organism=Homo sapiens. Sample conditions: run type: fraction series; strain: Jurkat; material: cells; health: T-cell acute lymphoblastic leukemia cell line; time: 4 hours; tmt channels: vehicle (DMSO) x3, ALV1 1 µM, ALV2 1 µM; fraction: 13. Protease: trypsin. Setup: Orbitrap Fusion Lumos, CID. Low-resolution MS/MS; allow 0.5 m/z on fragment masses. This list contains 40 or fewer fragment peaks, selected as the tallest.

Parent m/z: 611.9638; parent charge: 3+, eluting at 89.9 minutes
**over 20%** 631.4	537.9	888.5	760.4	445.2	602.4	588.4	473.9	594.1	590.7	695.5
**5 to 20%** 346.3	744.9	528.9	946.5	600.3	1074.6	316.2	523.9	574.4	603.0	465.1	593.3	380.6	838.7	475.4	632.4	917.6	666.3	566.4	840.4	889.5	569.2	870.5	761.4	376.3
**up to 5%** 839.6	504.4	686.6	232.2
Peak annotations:
  232.2 y(2)
  346.3 y(3)
  445.2 y(4)
  574.4 y(5)
  631.4 y(6)
  316.2 y(6)^2
  946.5 y(8)
  473.9 y(8)^2
  566.4 y(10)^2
  475.4 b(2)
  588.4 b(3)
  888.5 b(6)
  602.4 b(8)^2
  695.5 b(10)^2
  744.9 b(11)^2
  870.5 b(6)-H2O
  593.3 b(8)-H2O^2
  686.6 b(10)-H2O^2
  528.9 b(7)-H2O^2 or y(9)-H2O^2
  537.9 y(9)^2 or b(7)^2
  760.4 y(7) or b(5)
  1074.6 y(9) or b(7)
  632.4 y(6) M+1
  889.5 b(6) M+1
Best candidate: [TMT6plex]-MNIN[Deamidated]GQWEGEVNGR (prob. 85%) / [TMT6plex]-MNINGQ[Deamidated]WEGEVNGR (prob. 15%)
Modified residues: a TMT 6/10/11-plex tag on the N-terminus and deamidation on N4
Mass error: +0.9 ppm
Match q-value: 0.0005